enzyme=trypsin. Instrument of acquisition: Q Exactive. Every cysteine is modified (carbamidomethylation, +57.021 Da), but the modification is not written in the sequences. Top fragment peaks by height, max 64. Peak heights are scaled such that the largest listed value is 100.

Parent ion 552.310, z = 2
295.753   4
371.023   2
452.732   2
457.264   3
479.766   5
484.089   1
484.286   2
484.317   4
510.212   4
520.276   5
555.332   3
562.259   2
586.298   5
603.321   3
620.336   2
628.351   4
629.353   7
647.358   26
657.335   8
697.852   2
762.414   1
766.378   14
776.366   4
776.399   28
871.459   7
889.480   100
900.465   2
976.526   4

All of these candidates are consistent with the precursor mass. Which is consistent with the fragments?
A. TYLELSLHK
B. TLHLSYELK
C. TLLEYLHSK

C, TLLEYLHSK. The b and y ions that match come to 2 for A, 1 for B and 6 for C.

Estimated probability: 0.99
Fragment matches: y4+ = 484.286; y5+ = 647.358; y6+ = 776.399; y7+ = 889.480; b4+ = 457.264; b5+ = 620.336; y5-H2O+ = 629.353; y7-H2O+ = 871.459